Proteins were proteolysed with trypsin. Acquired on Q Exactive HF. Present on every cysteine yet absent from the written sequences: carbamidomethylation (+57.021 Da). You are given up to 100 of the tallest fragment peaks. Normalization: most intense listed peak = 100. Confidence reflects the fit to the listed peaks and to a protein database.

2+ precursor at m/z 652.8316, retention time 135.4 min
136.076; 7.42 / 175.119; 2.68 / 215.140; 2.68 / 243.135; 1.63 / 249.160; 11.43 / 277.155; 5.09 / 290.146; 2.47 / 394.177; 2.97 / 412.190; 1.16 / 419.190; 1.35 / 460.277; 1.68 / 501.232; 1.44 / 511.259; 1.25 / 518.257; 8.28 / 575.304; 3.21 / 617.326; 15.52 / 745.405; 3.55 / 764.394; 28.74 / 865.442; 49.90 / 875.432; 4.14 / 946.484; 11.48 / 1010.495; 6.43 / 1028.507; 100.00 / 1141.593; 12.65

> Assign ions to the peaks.
immonium Y 136.076; y1 175.119; a2 249.160; b2 277.155; y2 290.146; internal-YTF-H2O 394.177; internal-YTF 412.190; y3 419.190; y4-NH3 501.232; internal-YTFV 511.259; y4 518.257; y5 617.326; y6 764.394; y7 865.442; y8-H2O 1010.495; y8 1028.507; y9 1141.593

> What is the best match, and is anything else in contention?
#1 YLYTFVVEDR | 99%
Further peaks fit a co-eluting peptide: ELISNAVDALEK (2+), giving b2 243.135; y4 460.277; y5 575.304; y7 745.405; y9 946.484